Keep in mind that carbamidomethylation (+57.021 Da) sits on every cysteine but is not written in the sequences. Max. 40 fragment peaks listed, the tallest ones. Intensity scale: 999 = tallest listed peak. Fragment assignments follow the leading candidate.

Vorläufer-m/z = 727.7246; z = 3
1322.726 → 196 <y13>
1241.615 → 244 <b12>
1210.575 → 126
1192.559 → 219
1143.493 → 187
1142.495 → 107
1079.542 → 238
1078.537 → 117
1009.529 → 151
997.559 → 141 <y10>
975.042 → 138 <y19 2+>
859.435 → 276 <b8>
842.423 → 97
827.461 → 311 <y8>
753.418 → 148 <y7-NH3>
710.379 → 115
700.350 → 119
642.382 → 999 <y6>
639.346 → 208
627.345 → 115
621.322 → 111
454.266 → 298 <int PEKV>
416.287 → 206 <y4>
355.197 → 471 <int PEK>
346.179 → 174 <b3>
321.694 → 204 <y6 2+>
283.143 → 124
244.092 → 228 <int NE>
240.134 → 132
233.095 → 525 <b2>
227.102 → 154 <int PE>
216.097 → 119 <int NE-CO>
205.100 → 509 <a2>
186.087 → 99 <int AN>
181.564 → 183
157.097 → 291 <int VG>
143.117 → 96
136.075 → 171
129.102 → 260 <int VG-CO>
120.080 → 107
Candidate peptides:
#1 TMLANEKAPVEGIGQPEKVGL (0.90)
Elemental formula: C95H161N25O31S
Calculated mass: 2180.1511 Da
Explained intensity: 69%
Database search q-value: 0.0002
Source protein: SPRY domain-containing protein 4 (SPRYD4, Q8WW59)
Residues the ladder does not order: T1-M2, A4-A8, P9-E11, G14-Q15, P16-E17, K18-L21

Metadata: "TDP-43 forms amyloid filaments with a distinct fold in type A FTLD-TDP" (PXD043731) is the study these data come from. This one is from Homo sapiens. Proteins were digested with chymotrypsin. MS2 spectra: HCD, acquired on Orbitrap Eclipse.